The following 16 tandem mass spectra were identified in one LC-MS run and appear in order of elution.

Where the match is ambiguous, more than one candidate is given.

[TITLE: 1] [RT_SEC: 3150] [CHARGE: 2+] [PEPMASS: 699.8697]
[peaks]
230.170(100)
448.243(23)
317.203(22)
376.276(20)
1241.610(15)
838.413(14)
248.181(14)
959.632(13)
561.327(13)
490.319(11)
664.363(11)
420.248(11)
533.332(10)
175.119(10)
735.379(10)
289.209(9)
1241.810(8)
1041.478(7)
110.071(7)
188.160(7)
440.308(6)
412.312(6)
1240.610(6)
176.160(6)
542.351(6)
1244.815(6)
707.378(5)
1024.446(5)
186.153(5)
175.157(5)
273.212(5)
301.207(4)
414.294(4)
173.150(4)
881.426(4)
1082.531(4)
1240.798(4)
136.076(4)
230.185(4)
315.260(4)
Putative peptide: [+229.1629]-SMIC[+71.0371]C[+71.0371]NK[+229.1629]
P(correct): 0.90
Ions assigned:
230.170 tag ion
289.209 a1
317.203 b1
376.276 y1
420.248 a2
448.243 b2
490.319 y2
533.332 a3
561.327 b3
664.363 y3
707.378 a4
735.379 b4
838.413 y4
1082.531 y6

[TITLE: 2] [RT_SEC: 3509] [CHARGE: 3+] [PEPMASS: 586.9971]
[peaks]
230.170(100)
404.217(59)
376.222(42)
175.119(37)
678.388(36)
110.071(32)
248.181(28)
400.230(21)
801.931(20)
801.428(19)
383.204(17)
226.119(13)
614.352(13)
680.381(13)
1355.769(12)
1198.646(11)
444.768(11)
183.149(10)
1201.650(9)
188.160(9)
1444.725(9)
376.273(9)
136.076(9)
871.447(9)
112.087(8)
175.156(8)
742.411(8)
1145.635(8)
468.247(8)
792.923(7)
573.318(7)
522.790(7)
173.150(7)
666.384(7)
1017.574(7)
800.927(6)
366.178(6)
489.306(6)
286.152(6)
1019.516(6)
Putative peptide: [+229.1629]-C[+71.0371]PLQEMK[+229.1629]PQR
P(correct): 0.90
Ions assigned:
112.087 imm. R-NH3
175.119 y1
226.119 int. PQ
230.170 tag ion
286.152 y2-NH3
376.222 a1
383.204 y3-NH3
400.230 y3
404.217 b1
444.768 y5^2+
468.247 int. PLQE
489.306 int. MK[+229.1629]
573.318 y7^2+
614.352 b3
678.388 y9^2+
680.381 b7^2+
742.411 b4
871.447 b5
1017.574 y6
1145.635 y7
1355.769 y9

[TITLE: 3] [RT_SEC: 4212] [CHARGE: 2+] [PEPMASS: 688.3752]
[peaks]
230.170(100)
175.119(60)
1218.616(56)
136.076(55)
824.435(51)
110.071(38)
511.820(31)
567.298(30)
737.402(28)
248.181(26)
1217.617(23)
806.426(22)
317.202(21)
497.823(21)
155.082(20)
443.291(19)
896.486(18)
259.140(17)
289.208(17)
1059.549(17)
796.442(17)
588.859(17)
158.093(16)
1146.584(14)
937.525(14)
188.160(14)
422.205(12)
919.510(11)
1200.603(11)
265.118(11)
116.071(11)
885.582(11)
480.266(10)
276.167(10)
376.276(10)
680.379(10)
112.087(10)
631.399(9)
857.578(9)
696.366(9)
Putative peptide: [TMT6plex]-SYSLGSIYTR
P(correct): 0.99
Ions assigned:
112.087 imm. R-NH3
136.076 imm. Y
158.093 y1-NH3
175.119 y1
230.170 tag ion
259.140 y2-NH3
265.118 int. YT
276.167 y2
289.208 a1
317.202 b1
422.205 y3-NH3
480.266 b2
567.298 b3
680.379 b4
696.366 y6
737.402 b5
796.442 a6
806.426 b6-H2O
824.435 b6
896.486 y8
919.510 b7-H2O
937.525 b7
1059.549 y9

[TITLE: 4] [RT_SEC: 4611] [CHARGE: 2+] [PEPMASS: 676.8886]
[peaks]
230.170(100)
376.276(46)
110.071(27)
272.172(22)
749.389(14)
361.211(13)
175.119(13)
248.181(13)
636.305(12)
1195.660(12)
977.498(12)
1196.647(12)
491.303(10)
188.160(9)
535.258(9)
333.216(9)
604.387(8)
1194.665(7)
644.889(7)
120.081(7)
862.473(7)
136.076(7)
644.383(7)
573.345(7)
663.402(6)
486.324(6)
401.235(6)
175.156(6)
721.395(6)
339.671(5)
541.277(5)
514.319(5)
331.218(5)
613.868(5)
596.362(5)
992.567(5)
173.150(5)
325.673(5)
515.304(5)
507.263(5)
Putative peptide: [+229.1629]-MC[+71.0371]TLIDK[+229.1629]
P(correct): 0.90
Ions assigned:
230.170 tag ion
333.216 a1
361.211 b1
376.276 y1
491.303 y2
507.263 a2
535.258 b2
604.387 y3
636.305 b3
721.395 a4
749.389 b4
862.473 b5
977.498 b6
992.567 y6

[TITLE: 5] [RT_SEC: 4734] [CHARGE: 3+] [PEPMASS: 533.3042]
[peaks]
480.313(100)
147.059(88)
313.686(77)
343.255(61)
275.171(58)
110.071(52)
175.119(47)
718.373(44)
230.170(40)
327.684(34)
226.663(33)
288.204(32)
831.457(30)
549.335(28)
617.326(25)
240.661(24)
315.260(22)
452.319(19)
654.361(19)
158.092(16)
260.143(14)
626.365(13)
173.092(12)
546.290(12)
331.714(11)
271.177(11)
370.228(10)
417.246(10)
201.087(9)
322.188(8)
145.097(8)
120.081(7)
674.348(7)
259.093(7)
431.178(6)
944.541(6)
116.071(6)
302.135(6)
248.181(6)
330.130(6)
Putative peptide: [+229.1629]-LHC[+71.0371]LLTAEELR
P(correct): 0.90
Ions assigned:
110.071 imm. H
145.097 int. TA-CO
158.092 y1-NH3
173.092 int. TA
175.119 y1
201.087 int. AE
230.170 tag ion
240.661 b2^2+
259.093 int. EE
271.177 y2-NH3
288.204 y2
302.135 int. TAE
315.260 a1
327.684 b3^2+
330.130 int. AEE
343.255 b1
417.246 y3
431.178 int. TAEE
452.319 a2
480.313 b2
546.290 y4
617.326 y5
626.365 a3
654.361 b3
718.373 y6
831.457 y7
944.541 y8

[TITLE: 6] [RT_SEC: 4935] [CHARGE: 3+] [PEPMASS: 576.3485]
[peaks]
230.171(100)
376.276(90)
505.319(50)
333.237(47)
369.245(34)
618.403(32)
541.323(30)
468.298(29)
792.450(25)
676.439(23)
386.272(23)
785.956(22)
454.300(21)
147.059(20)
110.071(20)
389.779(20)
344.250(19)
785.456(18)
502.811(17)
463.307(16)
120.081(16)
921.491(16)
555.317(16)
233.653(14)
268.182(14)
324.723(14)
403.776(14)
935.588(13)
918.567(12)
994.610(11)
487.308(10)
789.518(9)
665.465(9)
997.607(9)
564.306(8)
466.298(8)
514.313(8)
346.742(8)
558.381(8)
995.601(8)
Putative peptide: [+229.1629]-RPPILEC[+71.0371]LEK[+229.1629]
P(correct): 0.90
Ions assigned:
230.171 tag ion
233.653 b2-NH3^2+
376.276 y1
386.272 b1
403.776 b5^2+
466.298 b2-NH3
468.298 b6^2+
487.308 y2-H2O
505.319 y2
555.317 b7^2+
618.403 y3
676.439 b4-NH3
789.518 b5-NH3
792.450 y4
918.567 b6-NH3
921.491 y5
935.588 b6

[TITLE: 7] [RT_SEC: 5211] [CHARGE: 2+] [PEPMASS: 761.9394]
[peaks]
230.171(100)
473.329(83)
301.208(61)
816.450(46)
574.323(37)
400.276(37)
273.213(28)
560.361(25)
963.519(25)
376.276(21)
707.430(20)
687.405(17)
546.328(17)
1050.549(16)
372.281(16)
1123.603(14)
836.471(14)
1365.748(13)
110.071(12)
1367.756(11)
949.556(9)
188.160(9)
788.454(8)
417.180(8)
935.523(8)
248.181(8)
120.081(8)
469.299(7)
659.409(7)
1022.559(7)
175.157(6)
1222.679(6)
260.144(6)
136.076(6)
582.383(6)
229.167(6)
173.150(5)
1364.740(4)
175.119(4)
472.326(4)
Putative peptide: [+229.1629]-AVC[+71.0371]LEFSPK[+229.1629]
P(correct): 0.90
Ions assigned:
120.081 imm. F
230.171 tag ion
273.213 a1
301.208 b1
372.281 a2
376.276 y1
400.276 b2
417.180 int. C[+71.0371]LE
473.329 y2
546.328 a3
560.361 y3
574.323 b3
659.409 a4
687.405 b4
707.430 y4
788.454 a5
816.450 b5
836.471 y5
935.523 a6
949.556 y6
963.519 b6
1022.559 a7
1050.549 b7
1123.603 y7
1222.679 y8

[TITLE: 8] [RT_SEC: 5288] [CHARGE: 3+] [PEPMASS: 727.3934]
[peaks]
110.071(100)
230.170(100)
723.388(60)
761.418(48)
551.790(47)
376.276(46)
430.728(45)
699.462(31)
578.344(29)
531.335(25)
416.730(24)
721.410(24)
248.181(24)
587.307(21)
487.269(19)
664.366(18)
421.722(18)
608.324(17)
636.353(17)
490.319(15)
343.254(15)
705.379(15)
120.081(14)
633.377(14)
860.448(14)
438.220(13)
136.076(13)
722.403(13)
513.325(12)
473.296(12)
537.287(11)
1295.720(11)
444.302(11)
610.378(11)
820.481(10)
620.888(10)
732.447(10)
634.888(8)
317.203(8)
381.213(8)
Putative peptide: [+229.1629]-SGVYSHLEAFVPC[+71.0371]NK[+229.1629]
P(correct): 0.90
Ions assigned:
110.071 imm. H
120.081 imm. F
136.076 imm. Y
230.170 tag ion
317.203 b1
376.276 y1
381.213 y4^2+
421.722 b6-H2O^2+
430.728 b6^2+
473.296 b3
487.269 b7^2+
490.319 y2
551.790 b8^2+
587.307 b9^2+
636.353 b4
664.366 y3
705.379 b5-H2O
723.388 b5
761.418 y4
860.448 b6

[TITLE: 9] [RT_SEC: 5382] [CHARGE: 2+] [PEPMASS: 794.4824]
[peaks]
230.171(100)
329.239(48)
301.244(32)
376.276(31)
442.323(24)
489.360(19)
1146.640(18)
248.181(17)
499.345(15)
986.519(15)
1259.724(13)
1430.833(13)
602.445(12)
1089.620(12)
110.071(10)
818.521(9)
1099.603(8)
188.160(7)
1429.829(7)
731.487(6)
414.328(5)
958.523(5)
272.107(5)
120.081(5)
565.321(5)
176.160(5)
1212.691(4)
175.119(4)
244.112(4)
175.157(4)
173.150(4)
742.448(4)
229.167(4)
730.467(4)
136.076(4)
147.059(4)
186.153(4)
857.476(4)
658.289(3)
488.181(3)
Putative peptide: [+229.1629]-VLGPC[+71.0371]SEILK[+229.1629]
P(correct): 0.90
Ions assigned:
230.171 tag ion
244.112 int. PC[+71.0371]-CO
272.107 int. PC[+71.0371]
301.244 a1
329.239 b1
376.276 y1
414.328 a2
442.323 b2
488.181 int. PC[+71.0371]SE
489.360 y2
499.345 b3
602.445 y3
731.487 y4
818.521 y5
857.476 b6
958.523 a7
986.519 b7
1089.620 y7
1099.603 b8
1146.640 y8
1212.691 b9
1259.724 y9

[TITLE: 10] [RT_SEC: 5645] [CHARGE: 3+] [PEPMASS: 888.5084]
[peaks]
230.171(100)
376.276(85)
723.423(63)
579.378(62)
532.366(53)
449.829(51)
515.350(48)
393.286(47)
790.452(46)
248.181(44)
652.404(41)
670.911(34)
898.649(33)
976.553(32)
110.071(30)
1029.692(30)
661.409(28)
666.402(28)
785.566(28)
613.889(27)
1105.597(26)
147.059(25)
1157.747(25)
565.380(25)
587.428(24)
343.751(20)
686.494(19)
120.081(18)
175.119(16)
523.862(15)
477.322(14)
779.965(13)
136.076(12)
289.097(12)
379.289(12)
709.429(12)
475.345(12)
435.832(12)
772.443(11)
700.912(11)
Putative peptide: [+229.1629]-K[+229.1629]VVLMQC[+71.0371]NIESVEEGVK[+229.1629]
P(correct): 0.90
Ions assigned:
230.171 tag ion
289.097 int. C[+71.0371]N
343.751 b2^2+
376.276 y1
393.286 b3^2+
449.829 b4^2+
475.345 y2
515.350 b5^2+
532.366 y3
579.378 b6^2+
587.428 b1
661.409 y4
666.402 b7^2+
686.494 b2
723.423 b8^2+
772.443 y5-H2O
779.965 b9^2+
785.566 b3
790.452 y5
898.649 b4
976.553 y7
1029.692 b5
1105.597 y8
1157.747 b6

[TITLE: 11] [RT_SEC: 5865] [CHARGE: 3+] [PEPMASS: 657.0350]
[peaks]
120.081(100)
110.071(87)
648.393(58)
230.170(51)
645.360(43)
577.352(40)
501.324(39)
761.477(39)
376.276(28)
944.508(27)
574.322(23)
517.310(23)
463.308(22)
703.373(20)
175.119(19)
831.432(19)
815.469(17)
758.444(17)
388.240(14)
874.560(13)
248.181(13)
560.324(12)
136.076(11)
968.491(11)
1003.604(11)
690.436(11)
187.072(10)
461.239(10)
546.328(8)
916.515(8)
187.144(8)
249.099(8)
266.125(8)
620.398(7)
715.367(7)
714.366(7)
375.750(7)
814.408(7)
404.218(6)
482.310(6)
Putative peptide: [+229.1629]-C[+71.0371]GIALGEFSTLNSK[+229.1629]
P(correct): 0.90
Ions assigned:
120.081 imm. F
187.072 int. GE
230.170 tag ion
376.276 y1
404.218 b1
461.239 b2
463.308 y2
546.328 a3
560.324 y3-NH3
574.322 b3
577.352 y3
645.360 b4
690.436 y4
758.444 b5
815.469 b6
916.515 a7
944.508 b7

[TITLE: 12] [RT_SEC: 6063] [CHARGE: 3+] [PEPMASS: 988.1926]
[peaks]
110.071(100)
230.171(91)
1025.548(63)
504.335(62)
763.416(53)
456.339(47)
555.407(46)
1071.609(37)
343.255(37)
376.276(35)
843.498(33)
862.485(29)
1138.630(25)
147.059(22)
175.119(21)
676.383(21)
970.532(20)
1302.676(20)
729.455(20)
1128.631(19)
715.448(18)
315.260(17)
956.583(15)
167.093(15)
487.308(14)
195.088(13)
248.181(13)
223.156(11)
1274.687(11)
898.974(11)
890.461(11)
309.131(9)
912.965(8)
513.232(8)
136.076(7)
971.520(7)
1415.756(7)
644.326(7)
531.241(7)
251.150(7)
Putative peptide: [+229.1629]-LLVC[+71.0371]NIDGC[+71.0371]LTNGHIYVSGDQK[+229.1629]
P(correct): 0.90
Ions assigned:
110.071 imm. H
136.076 imm. Y
167.093 int. GH-CO
195.088 int. GH
223.156 int. HI-CO
230.171 tag ion
251.150 int. HI
309.131 int. NGH
315.260 a1
343.255 b1
376.276 y1
456.339 b2
487.308 y2-NH3
504.335 y2
555.407 b3
676.383 y4
729.455 b4
763.416 y5
843.498 b5
862.485 y6
912.965 b14^2+
956.583 b6
1025.548 y7
1071.609 b7
1128.631 b8
1138.630 y8
1274.687 a9
1302.676 b9
1415.756 b10

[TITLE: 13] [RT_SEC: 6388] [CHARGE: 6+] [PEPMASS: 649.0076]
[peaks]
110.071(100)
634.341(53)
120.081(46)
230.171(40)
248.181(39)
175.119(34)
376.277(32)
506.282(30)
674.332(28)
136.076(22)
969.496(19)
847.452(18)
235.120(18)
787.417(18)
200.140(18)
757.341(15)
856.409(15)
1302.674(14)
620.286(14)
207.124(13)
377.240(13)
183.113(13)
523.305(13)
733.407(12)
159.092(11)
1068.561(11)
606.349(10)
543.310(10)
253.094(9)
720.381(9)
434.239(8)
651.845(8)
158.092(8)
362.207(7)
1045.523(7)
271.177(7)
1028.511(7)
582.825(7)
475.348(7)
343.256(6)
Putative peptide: [+229.1629]-FEQVNLLDSNAVHHIIHDFQPHVIVHC[+71.0371]AAER
P(correct): 0.90
Ions assigned:
110.071 imm. H
120.081 imm. F
158.092 y1-NH3
175.119 y1
207.124 int. PH-CO
230.171 tag ion
235.120 int. PH
253.094 int. HD
377.240 b1
506.282 b2
606.349 a3
620.286 y5
634.341 b3
651.845 y11^2+
733.407 b4
757.341 y6
847.452 b5
856.409 y7
969.496 y8
1068.561 y9
1302.674 y11

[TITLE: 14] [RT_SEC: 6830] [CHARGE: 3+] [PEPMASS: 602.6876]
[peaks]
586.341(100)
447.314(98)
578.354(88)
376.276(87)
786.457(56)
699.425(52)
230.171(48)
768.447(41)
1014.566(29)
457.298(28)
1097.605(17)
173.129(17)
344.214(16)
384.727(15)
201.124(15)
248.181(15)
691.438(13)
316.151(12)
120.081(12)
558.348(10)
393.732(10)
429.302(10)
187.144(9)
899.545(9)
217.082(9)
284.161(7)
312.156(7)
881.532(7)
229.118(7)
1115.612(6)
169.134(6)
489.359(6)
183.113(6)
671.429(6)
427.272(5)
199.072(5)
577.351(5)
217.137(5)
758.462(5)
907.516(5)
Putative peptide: [TMT6plex]-NLEISIDTLMAK[TMT6plex]
P(correct): 0.99
Ions assigned:
173.129 int. IS-CO
183.113 int. IS-H2O
199.072 int. DT-H2O
201.124 int. IS
217.082 int. DT
229.118 int. ID
230.171 tag ion
316.151 int. SID
344.214 b1
376.276 y1
429.302 a2
447.314 y2
457.298 b2
558.348 a3
578.354 y3
586.341 b3
671.429 a4
691.438 y4
699.425 b4
758.462 a5
768.447 b5-H2O
786.457 b5
881.532 b6-H2O
899.545 b6
907.516 y6
1014.566 b7
1097.605 b8-H2O
1115.612 b8

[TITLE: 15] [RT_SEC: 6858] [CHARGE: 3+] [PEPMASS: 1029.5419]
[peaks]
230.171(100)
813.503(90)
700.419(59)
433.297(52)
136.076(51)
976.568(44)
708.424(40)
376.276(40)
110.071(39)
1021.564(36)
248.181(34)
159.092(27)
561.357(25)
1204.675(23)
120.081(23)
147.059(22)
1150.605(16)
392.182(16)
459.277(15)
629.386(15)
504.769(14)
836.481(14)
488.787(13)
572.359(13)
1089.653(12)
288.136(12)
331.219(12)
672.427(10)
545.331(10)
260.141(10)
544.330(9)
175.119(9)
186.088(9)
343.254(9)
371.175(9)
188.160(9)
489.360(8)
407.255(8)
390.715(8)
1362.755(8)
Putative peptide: [+229.1629]-TQLGAIYIDASC[+71.0371]LTWEGQQFQGK[+229.1629]
P(correct): 0.90
Ions assigned:
120.081 imm. F
136.076 imm. Y
159.092 imm. W
186.088 int. GQ
230.171 tag ion
260.141 int. C[+71.0371]L-CO
288.136 int. C[+71.0371]L
331.219 b1
376.276 y1
392.182 int. YID
433.297 y2
459.277 b2
544.330 y3-NH3
561.357 y3
572.359 b3
629.386 b4
672.427 a5
700.419 b5
708.424 y4
813.503 b6
836.481 y5
976.568 b7
1021.564 y7
1089.653 b8
1150.605 y8
1204.675 b9
1362.755 b11

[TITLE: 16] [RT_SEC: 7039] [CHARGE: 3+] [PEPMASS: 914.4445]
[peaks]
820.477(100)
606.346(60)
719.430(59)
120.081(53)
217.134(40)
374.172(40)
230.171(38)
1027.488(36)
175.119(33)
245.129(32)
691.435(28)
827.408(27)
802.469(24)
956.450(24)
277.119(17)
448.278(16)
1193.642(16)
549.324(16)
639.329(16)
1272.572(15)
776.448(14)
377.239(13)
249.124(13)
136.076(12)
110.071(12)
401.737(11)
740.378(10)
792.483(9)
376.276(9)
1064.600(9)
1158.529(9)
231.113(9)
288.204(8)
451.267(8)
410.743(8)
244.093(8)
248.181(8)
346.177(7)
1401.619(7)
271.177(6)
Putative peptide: [TMT6plex]-FATGITPFEFENMAESTGMYLR
P(correct): 0.99
Ions assigned:
120.081 imm. F
136.076 imm. Y
175.119 y1
217.134 int. PF-CO
230.171 tag ion
244.093 int. EN
245.129 int. PF
249.124 int. FE-CO
271.177 y2-NH3
277.119 int. FE
288.204 y2
346.177 int. TPF
374.172 int. PFE
377.239 b1
448.278 b2
451.267 y3
549.324 b3
606.346 b4
639.329 y5
691.435 a5
719.430 b5
740.378 y6
792.483 a6
802.469 b6-H2O
820.477 b6
827.408 y7
956.450 y8
1027.488 y9
1064.600 b8
1158.529 y10
1193.642 b9
1272.572 y11
1401.619 y12

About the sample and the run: Species of origin: Homo sapiens. Experimental condition: strain: HUDEP2; material: cells; mixed conditions: wild type and HBB knockout. Protease for the digest: trypsin. Tandem mass spectra were obtained on LTQ Orbitrap by means of HCD fragmentation.